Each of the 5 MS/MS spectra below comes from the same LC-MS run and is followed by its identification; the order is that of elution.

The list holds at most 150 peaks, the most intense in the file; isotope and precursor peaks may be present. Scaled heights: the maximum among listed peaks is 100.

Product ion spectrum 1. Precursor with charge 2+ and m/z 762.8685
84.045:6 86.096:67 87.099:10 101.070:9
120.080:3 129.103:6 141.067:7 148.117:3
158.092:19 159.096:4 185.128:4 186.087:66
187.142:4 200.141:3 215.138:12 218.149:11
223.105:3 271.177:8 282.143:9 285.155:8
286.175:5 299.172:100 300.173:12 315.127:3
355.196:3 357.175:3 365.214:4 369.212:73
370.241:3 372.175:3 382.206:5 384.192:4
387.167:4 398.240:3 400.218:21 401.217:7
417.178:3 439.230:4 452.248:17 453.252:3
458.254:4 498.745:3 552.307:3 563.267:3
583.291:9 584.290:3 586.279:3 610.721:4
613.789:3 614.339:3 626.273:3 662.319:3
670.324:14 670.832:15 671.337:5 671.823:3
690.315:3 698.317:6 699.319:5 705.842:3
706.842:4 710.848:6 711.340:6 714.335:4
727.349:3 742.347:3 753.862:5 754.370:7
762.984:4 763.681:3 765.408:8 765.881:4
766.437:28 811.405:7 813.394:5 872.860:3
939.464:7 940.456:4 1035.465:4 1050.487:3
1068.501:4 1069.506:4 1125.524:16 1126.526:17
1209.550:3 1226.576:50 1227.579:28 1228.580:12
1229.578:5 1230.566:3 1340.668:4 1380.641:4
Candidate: NAITGEQLDMSFAK (very strong, 99%)
PTMs: none
Error: -4.3 ppm
Bond coverage: 12 of 13
Peak labels: immonium E-H2O (84.045), immonium L/I (86.096), immonium L/I isotope (87.099), immonium Q (101.070), immonium F (120.080), y1-H2O (129.103), a2 (158.092), a2 isotope (159.096), int AI (185.128), b2 (186.087), int IT-CO (187.142), y2-H2O (200.141), int IT (215.138), y2 (218.149), a3 (271.177), b3-NH3 (282.143), int AIT (286.175), b3 (299.172), b3 isotope (300.173), int GEQ (315.127), int QLD (357.175), y3 (365.214), b4-H2O (382.206), b4 (400.218), b5-H2O (439.230), y4 (452.248), y4 isotope (453.252), y10++ (563.267), y5 (583.291), y5 isotope (584.290), b6 (586.279), y11++ (613.789), y12++ (670.324), y12++ isotope (670.832), y12++ 2nd isotope (671.337), y6 (698.317), y13++ (705.842), b7 (714.335), precursor-H2O++ (753.862), precursor-NH3++ (754.370), y7 (811.405), y8 (939.464), y9-H2O (1050.487), y9 (1068.501), y9 isotope (1069.506), y10 (1125.524), y10 isotope (1126.526), y11-NH3 (1209.550), y11 (1226.576), y11 isotope (1227.579), y11 2nd isotope (1228.580), y11 3rd isotope (1229.578)

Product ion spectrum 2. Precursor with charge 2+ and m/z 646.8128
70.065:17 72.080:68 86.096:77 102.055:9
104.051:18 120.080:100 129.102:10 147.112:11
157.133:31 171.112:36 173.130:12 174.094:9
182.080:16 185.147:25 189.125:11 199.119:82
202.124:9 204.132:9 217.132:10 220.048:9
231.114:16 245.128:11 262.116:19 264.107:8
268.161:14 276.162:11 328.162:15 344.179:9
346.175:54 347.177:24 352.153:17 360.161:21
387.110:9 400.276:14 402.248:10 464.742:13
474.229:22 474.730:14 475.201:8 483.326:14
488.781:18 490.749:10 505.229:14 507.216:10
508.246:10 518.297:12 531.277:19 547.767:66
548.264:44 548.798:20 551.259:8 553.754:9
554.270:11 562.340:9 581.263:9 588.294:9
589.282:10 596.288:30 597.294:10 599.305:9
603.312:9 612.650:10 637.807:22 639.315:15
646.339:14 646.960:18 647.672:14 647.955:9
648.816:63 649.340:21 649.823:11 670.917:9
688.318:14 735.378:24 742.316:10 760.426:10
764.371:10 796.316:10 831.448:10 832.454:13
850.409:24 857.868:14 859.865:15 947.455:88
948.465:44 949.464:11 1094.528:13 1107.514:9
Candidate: TPFPDADFNLR (very strong, 99%)
PTMs: none
Error: -6.7 ppm
Bond coverage: 6 of 10
Peak labels: immonium P (70.065), immonium L/I (86.096), immonium F (120.080), a2 (171.112), b3-H2O (328.162), b3 (346.175), b3 isotope (347.177), y3 (402.248), y8++ (474.229), y8++ isotope (474.730), y9++ (547.767), y9++ isotope (548.264), y10++ (596.288), precursor-H2O++ (637.807), y6 (735.378), y7 (850.409), y8 (947.455), y8 isotope (948.465), y8 2nd isotope (949.464), y9 (1094.528)

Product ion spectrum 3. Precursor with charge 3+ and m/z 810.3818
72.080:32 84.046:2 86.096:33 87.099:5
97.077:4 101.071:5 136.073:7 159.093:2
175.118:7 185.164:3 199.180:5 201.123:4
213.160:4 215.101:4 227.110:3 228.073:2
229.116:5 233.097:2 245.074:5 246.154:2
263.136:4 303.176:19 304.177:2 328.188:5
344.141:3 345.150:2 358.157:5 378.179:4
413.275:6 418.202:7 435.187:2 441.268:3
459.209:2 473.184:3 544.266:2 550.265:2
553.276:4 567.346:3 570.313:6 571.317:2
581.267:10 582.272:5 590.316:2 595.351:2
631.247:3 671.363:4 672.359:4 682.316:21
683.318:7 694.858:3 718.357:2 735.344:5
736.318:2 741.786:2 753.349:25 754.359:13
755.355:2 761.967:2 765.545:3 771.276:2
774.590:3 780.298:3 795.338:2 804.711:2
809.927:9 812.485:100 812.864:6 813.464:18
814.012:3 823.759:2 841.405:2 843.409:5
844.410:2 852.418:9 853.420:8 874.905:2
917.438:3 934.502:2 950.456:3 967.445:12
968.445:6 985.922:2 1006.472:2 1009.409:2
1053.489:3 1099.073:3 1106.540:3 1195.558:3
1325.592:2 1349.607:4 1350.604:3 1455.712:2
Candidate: LVDLETGDYVEDIDVATYDQR (very strong, 99%)
PTMs: none
Error: -1.9 ppm
Bond coverage: 17 of 20
Peak labels: immonium V (72.080), immonium E-H2O (84.046), immonium L/I (86.096), immonium L/I isotope (87.099), immonium Q (101.071), immonium Y (136.073), y1 (175.118), a2 (185.164), int DL-CO (201.123), b2 (213.160), int VD (215.101), int DL (229.116), int ED (245.074), y2 (303.176), y2 isotope (304.177), b3 (328.188), int DLE (358.157), a4 (413.275), y3 (418.202), int GDYV (435.187), b4 (441.268), int DLET (459.209), int EDID (473.184), b5 (570.313), b5 isotope (571.317), y4 (581.267), y4 isotope (582.272), b6 (671.363), y5 (682.316), y5 isotope (683.318), y6-H2O (735.344), y6-NH3 (736.318), y6 (753.349), y6 isotope (754.359), precursor-NH3+++ (804.711), b8 (843.409), b8 isotope (844.410), y7 (852.418), y7 isotope (853.420), y8 (967.445), y8 isotope (968.445), y17-H2O++ (985.922), b9 (1006.472), y10 (1195.558), b12 (1349.607), b12 isotope (1350.604)

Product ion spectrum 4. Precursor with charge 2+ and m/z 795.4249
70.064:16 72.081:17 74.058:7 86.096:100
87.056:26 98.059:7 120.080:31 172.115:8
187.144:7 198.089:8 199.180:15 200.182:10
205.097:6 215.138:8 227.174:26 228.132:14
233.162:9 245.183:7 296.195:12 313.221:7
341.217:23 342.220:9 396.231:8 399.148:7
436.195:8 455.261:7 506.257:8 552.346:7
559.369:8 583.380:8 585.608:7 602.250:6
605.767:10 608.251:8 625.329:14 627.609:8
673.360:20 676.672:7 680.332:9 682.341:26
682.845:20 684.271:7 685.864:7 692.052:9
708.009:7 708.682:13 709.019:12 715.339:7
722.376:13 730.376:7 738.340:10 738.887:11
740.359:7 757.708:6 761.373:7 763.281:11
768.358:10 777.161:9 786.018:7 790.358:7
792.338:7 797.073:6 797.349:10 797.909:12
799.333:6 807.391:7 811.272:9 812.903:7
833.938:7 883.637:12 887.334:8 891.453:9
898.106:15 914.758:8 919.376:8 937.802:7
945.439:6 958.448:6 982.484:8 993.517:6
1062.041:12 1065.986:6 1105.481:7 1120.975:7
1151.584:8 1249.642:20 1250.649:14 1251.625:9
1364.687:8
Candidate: LLNPDELDQIGHLL (very strong, 99%)
PTMs: none
Error: -6.8 ppm
Bond coverage: 7 of 13
Peak labels: immonium P (70.064), immonium L/I (86.096), immonium N (87.056), a2 (199.180), b2 (227.174), y2 (245.183), a3 (313.221), b3 (341.217), b3 isotope (342.220), y5 (552.346), y11++ (625.329), b6 (682.341), y13-NH3++ (730.376), y13++ (738.887), b10 (1151.584), y11 (1249.642), y11 isotope (1250.649)

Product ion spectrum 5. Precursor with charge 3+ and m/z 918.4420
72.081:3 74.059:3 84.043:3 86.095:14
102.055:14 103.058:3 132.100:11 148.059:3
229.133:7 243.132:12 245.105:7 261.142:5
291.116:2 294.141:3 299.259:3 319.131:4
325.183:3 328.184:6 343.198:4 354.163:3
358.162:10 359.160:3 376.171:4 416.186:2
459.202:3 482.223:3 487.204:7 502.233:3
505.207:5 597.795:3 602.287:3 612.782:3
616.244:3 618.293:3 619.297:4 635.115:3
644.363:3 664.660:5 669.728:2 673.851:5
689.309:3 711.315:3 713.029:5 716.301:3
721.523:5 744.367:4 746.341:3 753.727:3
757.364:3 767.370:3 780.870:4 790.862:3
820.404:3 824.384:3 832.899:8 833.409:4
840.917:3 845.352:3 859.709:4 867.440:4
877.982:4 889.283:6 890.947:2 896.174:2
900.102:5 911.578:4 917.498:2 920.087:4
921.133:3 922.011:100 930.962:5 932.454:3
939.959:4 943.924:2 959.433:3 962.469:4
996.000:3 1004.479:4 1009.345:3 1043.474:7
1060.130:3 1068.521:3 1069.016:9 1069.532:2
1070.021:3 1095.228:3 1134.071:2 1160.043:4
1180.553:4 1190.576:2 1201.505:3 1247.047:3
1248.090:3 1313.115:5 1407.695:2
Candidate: IDVEDAIGVMHQVEQLTQELEDEI (strong, 90%)
PTMs: none
Error: -2.6 ppm
Bond coverage: 10 of 23
Peak labels: immonium V (72.081), immonium T (74.059), immonium E-H2O (84.043), immonium L/I (86.095), immonium E (102.055), immonium E isotope (103.058), y1 (132.100), y2-H2O (243.132), y2 (261.142), int QLT-H2O (325.183), b3 (328.184), int QLT (343.198), y3-H2O (358.162), y3 (376.171), y4-H2O (487.204), y4 (505.207), y5 (618.293), b15-NH3++ (824.384), b15++ (832.899), b17-H2O++ (930.962), b17++ (939.959), b19++ (1068.521), b11 (1180.553), b13 (1407.695)

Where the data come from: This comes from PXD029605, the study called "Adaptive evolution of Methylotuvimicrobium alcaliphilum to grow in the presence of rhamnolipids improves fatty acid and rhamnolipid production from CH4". The sample analysed here came from Methylotuvimicrobium alcaliphilum 20Z. Experimental condition: material: cells; medium: Pi medium with methane. Proteins were cut into peptides with trypsin. MS/MS acquired on 6550 iFunnel Q-TOF LC/MS.